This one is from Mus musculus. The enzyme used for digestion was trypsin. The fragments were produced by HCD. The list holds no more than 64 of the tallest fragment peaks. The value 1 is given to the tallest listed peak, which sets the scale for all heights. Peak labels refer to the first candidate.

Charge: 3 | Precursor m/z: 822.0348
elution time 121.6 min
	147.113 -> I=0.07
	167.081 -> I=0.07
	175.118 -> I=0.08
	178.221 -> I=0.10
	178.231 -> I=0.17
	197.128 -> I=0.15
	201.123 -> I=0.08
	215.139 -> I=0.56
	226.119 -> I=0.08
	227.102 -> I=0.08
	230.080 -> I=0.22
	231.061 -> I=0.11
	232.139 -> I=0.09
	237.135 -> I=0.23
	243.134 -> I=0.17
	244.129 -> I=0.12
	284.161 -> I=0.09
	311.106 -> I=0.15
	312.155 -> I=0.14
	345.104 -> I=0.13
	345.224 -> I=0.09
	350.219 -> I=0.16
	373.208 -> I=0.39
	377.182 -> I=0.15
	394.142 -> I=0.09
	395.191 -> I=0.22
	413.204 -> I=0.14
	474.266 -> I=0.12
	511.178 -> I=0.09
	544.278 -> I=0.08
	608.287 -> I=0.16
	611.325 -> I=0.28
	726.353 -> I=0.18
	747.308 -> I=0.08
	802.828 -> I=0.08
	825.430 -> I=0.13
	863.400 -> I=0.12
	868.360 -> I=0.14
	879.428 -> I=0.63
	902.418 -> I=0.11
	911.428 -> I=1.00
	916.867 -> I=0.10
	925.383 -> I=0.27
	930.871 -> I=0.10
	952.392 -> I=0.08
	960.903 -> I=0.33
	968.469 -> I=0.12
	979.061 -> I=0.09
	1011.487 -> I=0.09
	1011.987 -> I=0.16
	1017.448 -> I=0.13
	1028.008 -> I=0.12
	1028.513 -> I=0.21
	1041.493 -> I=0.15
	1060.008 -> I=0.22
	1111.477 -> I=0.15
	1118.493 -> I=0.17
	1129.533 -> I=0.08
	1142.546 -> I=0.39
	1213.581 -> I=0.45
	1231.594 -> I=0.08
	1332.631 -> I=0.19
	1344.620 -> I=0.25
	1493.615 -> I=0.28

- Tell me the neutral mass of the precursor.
  Computed: 2463.083 Da. Method: (m/z − 1.00728) × 3.

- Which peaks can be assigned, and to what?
  * 175.118 = y1 +R
* 232.139 = y2 +G
* 345.224 = y3 +L
* 474.266 = y4 +E
* 611.325 = y5 +H
* 726.353 = y6 +D
* 1041.493 = y9 +ESV
* 1142.546 = y10 +T
* 1213.581 = y11 +A
* 1344.620 = y12 +M
* 1493.615 = y13 +C[Methylthio]
* 747.308 = y13++
* 868.360 = y15++ +NQ
* 925.383 = y16++ +N
* 960.903 = y17++ +A
* 1017.448 = y18++ +L
* 1111.477 = y20++ +ST
* 243.134 = b2 +EI
* 802.828 = y14-NH3++
* 916.867 = y16-NH3++
* 952.392 = y17-NH3++
* 312.155 = b3-H2O
* 413.204 = b4-H2O
* 215.139 = a2
* 201.123 = int IS
* 373.208 = int STLA

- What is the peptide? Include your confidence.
  EISTLANNQC[Methylthio]MATESVDHELGR (99%)

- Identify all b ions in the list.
  b2.

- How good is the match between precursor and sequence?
  The m/z should be 822.0349 in theory, so the error is -0.1 ppm.

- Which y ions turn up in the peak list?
  y1, y2, y3, y4, y5, y6, y9, y10, y11, y12, y13, y15, y16, y17, y18 and y20.

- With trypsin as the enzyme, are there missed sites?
  None present.